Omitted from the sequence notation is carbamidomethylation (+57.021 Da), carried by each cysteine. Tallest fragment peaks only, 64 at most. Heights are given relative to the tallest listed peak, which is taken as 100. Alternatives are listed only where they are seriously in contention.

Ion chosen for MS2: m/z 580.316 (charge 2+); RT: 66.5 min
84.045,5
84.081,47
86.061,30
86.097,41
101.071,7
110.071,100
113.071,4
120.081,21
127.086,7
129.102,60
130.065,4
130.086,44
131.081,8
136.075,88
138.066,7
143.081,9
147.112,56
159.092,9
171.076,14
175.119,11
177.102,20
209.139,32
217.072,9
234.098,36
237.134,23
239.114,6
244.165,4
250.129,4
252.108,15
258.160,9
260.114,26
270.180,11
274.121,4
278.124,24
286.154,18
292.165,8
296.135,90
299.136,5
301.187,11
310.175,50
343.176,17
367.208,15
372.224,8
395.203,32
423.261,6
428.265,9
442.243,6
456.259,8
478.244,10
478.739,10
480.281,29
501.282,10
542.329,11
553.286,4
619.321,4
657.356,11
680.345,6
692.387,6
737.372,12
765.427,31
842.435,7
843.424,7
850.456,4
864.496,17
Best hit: GTHVWVGLYK
Reliability: very strong
Bond coverage: 7 of 9
Protein: Collagen alpha-1(X) chain (COL10A1, Q03692)
Location: 607-616
Precursor neutral mass: 1158.617 Da
Interpreted peaks: 84.08 K-NH3 immonium, 86.10 L/I immonium, 110.07 H immonium, 129.10 y1-H2O, 130.09 y1-NH3, 131.08 a2, 136.08 Y immonium, 147.11 y1, 159.09 W immonium, 209.14 int(HV-CO), 237.13 int(HV), 239.11 int(TH), 258.16 int(VW-CO), 270.18 int(VGL), 278.12 b3-H2O, 286.15 int(VW), 292.17 y2-H2O, 296.14 b3, 310.18 y2, 343.18 int(WVG), 367.21 a4, 395.20 b4, 423.26 y3, 442.24 int(VWVG), 456.26 int(WVGL), 480.28 y4, 501.28 y8++, 680.35 b6, 737.37 b7, 765.43 y6, 850.46 b8, 864.50 y7

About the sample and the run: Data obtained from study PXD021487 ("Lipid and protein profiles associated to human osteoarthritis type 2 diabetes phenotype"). The sample analysed here came from Homo sapiens. Conditions of this sample: material: cartilage tissue; clinical group: osteoarthritis; extract: tryptic peptide digest. Proteins were proteolysed with trypsin. Acquired on Q Exactive with HCD.